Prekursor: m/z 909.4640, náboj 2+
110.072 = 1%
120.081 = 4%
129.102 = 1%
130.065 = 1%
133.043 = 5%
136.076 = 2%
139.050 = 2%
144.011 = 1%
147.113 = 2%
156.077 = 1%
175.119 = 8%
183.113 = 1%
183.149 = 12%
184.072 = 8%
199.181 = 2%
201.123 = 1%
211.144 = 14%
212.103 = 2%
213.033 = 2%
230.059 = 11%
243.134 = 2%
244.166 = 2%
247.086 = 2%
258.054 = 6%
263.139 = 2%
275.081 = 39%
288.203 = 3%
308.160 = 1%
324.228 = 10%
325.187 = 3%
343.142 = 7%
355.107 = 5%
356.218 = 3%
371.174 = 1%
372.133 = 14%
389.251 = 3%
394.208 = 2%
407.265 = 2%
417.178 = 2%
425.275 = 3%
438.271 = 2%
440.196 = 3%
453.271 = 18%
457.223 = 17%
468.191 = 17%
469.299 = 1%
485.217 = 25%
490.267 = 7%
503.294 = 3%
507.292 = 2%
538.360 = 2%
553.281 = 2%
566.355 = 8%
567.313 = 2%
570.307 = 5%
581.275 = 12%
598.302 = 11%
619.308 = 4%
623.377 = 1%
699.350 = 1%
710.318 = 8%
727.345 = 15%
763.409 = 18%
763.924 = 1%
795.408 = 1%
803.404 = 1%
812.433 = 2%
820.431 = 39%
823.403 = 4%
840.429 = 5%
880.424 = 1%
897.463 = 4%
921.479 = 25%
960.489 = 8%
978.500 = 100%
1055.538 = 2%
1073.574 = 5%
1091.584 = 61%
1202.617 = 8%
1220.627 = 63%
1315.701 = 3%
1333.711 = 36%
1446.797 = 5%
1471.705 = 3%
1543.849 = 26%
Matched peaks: 978.500 -> y9, 1220.627 -> y11, 1091.584 -> y10, 275.081 -> b2, 820.431 -> y7, 1333.711 -> y12, 1543.849 -> y14, 921.479 -> y8, 485.217 -> b4, 453.271 -> internal PLLE, 763.409 -> y6, 457.223 -> a4, 468.191 -> b4-NH3, 727.345 -> b6, 211.144 -> internal PL, 372.133 -> b3, 183.149 -> internal PL-CO, 581.275 -> b5-NH3, 598.302 -> b5, 324.228 -> internal PLL, 710.318 -> b6-NH3, 175.119 -> y1, 960.489 -> y9-H2O, 566.355 -> internal PLLEL, 1202.617 -> y11-H2O, 258.054 -> b2-NH3, 1073.574 -> y10-H2O, 133.043 -> a1, 840.429 -> b7, 355.107 -> b3-NH3, 1446.797 -> y13, 570.307 -> a5, 823.403 -> b7-NH3, 356.218 -> internal LLE, 503.294 -> y4, 325.187 -> internal NPL, 389.251 -> y3, 1315.701 -> y12-H2O, 288.203 -> y2, 212.103 -> internal NP, 243.134 -> internal LE, 812.433 -> a7, 438.271 -> internal NPLL, 247.086 -> a2, 136.076 -> imm Y, 469.299 -> internal LLEL, 699.350 -> a6, 880.424 -> b8-NH3, 803.404 -> y7-NH3, 623.377 -> internal PLLELG
Sequence: C[+57.0215]NPLLELGTGPYNTIR [confident]
Mods: carbamidomethylation on C1; Calculated mass: 1816.9142 Da; Error: -0.4 ppm; Intensity explained: 88%; Bonds covered: 13 of 15; Measured neutral mass: 1816.913 Da; Order not shown by the fragments: C1-N2, P11-Y12

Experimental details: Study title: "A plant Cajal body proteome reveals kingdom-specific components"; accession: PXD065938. The sample material stems from Nicotiana benthamiana. The sample: material: leaf; extract: streptavidin-enriched biotinylated proteins; treatment: biotin labelling; method: Q Exactive HF, top7; pooled peak list. The protease used was trypsin. Note that fragments of known charge are reported as if singly charged.